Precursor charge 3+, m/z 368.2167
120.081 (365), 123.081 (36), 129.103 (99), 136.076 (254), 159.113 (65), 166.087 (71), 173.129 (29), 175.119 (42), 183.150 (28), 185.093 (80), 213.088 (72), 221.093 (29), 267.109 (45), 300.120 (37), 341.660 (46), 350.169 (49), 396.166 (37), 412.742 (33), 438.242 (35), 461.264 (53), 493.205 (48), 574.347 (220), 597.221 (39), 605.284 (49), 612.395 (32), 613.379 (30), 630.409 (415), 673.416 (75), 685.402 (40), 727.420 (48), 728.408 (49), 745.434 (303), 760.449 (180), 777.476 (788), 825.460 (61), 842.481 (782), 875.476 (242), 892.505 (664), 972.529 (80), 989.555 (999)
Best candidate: LPDSVLRRF
ID confidence: firm, 99%
Mods: none
Monoisotopic mass: 1101.6295 Da
Intensity explained: 60%
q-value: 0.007
Protein's organism: Homo sapiens
Precursor neutral mass: 1101.628 Da
Fragment ions:
Imm-F	120.08
y1	166.09
a2	183.15
int. PD-CO	185.09
int. PD	213.09
int. PDS	300.12
y7-NH3++	438.24
y3-NH3	461.26
y4-NH3	574.35
y5-NH3	673.42
y6-NH3	760.45
y6	777.48
y7-NH3	875.48
y7	892.51
y8-NH3	972.53
y8	989.56

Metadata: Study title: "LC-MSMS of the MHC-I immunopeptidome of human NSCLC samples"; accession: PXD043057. Derived from Homo sapiens. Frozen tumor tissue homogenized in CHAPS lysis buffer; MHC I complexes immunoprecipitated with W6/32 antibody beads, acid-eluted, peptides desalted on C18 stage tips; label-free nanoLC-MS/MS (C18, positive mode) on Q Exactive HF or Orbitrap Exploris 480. Sample conditions: material: lung tumor tissue; clinical group: non-small cell lung carcinoma; extract: MHC class I immunoprecipitation (W6/32), eluted peptides. Digestion enzyme: none used.